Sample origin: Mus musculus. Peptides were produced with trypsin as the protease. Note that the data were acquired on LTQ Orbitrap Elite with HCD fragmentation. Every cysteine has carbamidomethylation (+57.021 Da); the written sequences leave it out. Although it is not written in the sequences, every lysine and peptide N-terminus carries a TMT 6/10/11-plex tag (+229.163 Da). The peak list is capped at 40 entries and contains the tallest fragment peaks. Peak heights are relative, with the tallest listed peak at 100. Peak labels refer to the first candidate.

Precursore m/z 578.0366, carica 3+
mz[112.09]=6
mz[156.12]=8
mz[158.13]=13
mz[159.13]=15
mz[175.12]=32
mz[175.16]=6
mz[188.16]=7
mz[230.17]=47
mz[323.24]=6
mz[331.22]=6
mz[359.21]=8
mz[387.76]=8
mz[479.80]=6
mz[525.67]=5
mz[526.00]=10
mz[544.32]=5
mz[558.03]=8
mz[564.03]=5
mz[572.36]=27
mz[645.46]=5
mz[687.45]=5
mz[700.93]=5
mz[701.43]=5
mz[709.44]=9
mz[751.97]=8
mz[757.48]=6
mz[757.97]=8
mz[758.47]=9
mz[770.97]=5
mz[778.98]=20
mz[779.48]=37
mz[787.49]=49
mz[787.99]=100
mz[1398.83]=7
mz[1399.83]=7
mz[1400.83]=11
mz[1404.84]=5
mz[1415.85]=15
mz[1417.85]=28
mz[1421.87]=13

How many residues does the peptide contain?
It contains 8 residues.

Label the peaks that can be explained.
m/z 175.12: y1
m/z 645.46: y3
m/z 323.24: y3(2+)
m/z 387.76: y4(2+)
m/z 687.45: y7(2+)
m/z 359.21: b1
m/z 479.80: b4(2+)
m/z 544.32: b5(2+)
m/z 757.48: y4-NH3
m/z 331.22: a1
m/z 572.36: p-NH3(3+)
m/z 112.09: imm R-NH3
m/z 230.17: whole tag

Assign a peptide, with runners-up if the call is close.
{"EKLEELKR": "very strong, 98%"}

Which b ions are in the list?
b1, b4 and b5.

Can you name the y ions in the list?
y1, y3, y4 and y7.

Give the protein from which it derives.
Putative RNA-binding protein Luc7-like 2 (Luc7l2, Q7TNC4), residues 223 to 230.

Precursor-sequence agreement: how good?
The m/z calculates to 578.0360, so the error is +1.0 ppm.